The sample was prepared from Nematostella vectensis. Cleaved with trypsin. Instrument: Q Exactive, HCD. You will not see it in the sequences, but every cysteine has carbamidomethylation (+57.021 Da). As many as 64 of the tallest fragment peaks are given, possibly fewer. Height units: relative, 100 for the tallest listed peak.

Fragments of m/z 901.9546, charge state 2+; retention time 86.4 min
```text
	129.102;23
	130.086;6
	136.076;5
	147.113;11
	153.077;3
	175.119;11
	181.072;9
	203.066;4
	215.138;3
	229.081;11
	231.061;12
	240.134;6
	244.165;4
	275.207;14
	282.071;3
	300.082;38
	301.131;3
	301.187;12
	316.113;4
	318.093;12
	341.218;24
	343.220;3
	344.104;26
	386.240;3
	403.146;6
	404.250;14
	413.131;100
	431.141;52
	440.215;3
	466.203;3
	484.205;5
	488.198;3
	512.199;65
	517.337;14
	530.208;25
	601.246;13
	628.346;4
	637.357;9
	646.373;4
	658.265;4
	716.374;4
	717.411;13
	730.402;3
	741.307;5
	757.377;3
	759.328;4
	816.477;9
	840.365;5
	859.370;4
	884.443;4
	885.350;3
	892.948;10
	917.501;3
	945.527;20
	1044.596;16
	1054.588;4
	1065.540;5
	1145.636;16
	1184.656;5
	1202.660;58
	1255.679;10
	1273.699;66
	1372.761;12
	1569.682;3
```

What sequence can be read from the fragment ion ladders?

The precursor appears at m/z 901.9546 with charge 2+; its neutral mass is 1801.895 Da.

Here is the y series, read from the C-terminus and starting from water plus a proton (19.018):
y1 147.113: +128.095 = K
y2 275.207: +128.094 = K
y3 404.250: +129.043 = E
y4 517.337: +113.087 = L/I
y5 646.373: +129.036 = E
y6 717.411: +71.038 = A
y7 816.477: +99.066 = V
y8 945.527: +129.050 = E
y9 1044.596: +99.069 = V
y10 1145.636: +101.040 = T
y11 1202.660: +57.024 = G
y12 1273.699: +71.039 = A
y13 1372.761: +99.062 = V
Beyond the last y ion, up to the whole peptide (MH+): 430.14 = an open gap

From a start of one proton (1.007), the b ions read from the N-terminal end:
b2 229.081: +228.074 = tentatively M + P, or N + N, order unknown
b3 344.104: +115.023 = D
b4 431.141: +87.037 = S
b5 530.208: +99.067 = V
b6 601.246: +71.038 = A
b7 658.265: +57.019 = G

So far the sequence reads [gap 228.074]DSVAGTVEVAELEKK, with masses in place of the unread parts. L = Leu or Ile.

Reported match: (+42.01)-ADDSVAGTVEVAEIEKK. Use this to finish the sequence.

The gap of 228.074 is (+42.01)-AD, calculated 228.075.
Total: 1801.895 Da calculated, 1801.895 Da from the precursor.

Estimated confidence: 99%
Peak annotations: 147.113 = y_1, 275.207 = y_2, 404.250 = y_3, 517.337 = y_4, 646.373 = y_5, 717.411 = y_6, 816.477 = y_7, 945.527 = y_8, 1044.596 = y_9, 1145.636 = y_10, 1202.660 = y_11, 1273.699 = y_12, 637.357 = y_12^2, 1372.761 = y_13, 730.402 = y_14^2, 229.081 = b_2, 344.104 = b_3, 431.141 = b_4, 530.208 = b_5, 601.246 = b_6, 658.265 = b_7, 129.102 = y_1-18, 130.086 = y_1-17, 386.240 = y_3-18, 1184.656 = y_11-18, 1255.679 = y_12-18, 628.346 = y_12-18^2, 413.131 = b_4-18, 512.199 = b_5-18, 741.307 = b_8-18, 840.365 = b_9-18, 316.113 = a_3, 403.146 = a_4, 892.948 = parent-18^2, 203.066 = int. DS, 231.061 = int. DD, 300.082 = int. DDS-18, 318.093 = int. DDS